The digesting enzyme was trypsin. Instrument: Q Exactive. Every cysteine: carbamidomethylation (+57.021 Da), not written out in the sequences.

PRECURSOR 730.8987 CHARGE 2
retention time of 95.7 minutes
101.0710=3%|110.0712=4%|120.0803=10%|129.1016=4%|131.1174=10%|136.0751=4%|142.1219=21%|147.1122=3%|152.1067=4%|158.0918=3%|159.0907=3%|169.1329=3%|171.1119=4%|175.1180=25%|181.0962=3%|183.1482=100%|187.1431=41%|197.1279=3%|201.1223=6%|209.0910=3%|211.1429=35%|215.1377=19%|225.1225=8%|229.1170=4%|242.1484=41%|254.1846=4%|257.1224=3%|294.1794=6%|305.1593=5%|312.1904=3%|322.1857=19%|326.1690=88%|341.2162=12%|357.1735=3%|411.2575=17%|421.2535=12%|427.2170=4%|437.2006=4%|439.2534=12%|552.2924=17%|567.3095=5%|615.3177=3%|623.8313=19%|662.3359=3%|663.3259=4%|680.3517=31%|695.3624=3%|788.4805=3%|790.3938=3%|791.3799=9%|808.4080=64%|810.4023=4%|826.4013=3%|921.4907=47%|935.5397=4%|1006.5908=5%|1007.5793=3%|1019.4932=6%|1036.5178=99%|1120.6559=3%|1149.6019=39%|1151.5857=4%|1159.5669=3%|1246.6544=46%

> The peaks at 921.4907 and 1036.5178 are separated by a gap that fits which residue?
A difference of 115.0271 is observed; it matches aspartate (D), residue mass 115.0269.

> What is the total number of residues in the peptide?
Residue count: 12.

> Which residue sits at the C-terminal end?
It is arginine (R).

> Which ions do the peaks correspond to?
175.12 -> y1 | 322.19 -> y2 | 421.25 -> y3 | 552.29 -> y4 | 680.35 -> y5 | 808.41 -> y6 | 921.49 -> y7 | 1036.52 -> y8 | 1149.60 -> y9 | 1246.65 -> y10 | 623.83 -> y10^2 | 215.14 -> b2 | 312.19 -> b3 | 158.09 -> y1-NH3 | 305.16 -> y2-NH3 | 663.33 -> y5-NH3 | 791.38 -> y6-NH3 | 1019.49 -> y8-NH3 | 615.32 -> y10-NH3^2 | 197.13 -> b2-H2O | 294.18 -> b3-H2O | 187.14 -> a2 | 183.15 -> internal PL-CO | 201.12 -> internal LD-CO | 211.14 -> internal PL | 229.12 -> internal LD | 242.15 -> internal IQ | 257.12 -> internal QQ | 326.17 -> internal PLD | 357.17 -> internal DIQ | 427.22 -> internal TPLD | 439.25 -> internal PLDI | 567.31 -> internal PLDIQ | 101.07 -> Imm-Q | 120.08 -> Imm-F

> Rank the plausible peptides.
ITPLDIQQMVFR 0.99

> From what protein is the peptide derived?
Putative Cell division protein DivIVA (NITMOv2_0633, A0A0K2G888), residues 7 to 18.

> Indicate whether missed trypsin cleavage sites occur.
Missed cleavages: none.

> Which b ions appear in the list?
b2 and b3.

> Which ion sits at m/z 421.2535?
Ion: y3. m/z: 421.2535. Corresponds to the last 3 residues (VFR), charge 1+.